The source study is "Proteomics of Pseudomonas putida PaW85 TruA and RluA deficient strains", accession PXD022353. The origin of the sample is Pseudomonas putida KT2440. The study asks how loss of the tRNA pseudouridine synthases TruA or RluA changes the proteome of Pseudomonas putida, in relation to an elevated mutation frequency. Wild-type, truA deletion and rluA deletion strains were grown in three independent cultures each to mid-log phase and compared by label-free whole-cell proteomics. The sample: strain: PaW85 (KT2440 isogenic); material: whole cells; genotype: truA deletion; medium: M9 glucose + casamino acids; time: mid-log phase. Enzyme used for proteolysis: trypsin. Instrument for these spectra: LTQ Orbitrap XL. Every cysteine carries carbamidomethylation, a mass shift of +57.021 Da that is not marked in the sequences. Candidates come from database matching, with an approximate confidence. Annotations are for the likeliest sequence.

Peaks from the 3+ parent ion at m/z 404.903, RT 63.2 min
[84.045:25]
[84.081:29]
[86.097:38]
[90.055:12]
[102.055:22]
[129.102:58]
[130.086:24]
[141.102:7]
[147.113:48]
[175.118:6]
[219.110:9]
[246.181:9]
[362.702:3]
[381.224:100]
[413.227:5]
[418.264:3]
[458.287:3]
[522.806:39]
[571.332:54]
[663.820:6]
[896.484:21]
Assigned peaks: 381.22 is y10³⁺, 129.10 is y1-H2O, 571.33 is y10²⁺, 147.11 is y1, 522.81 is y9²⁺, 86.10 is imm. L/I, 84.08 is imm. K-NH3, 84.05 is imm. E-H2O, 130.09 is y1-NH3, 102.06 is imm. E, 896.48 is b8, 219.11 is b4-NH3²⁺, 246.18 is y2, 141.10 is a2, 418.26 is y4, 458.29 is y8²⁺
First choice: APERVIETAVK (confidence 99%)
Modified residues: none
Bond coverage: 7 of 10
Protein match: Large ribosomal subunit protein uL13 (rplM, Q88N97)
Residues the ladder does not order: R4-E7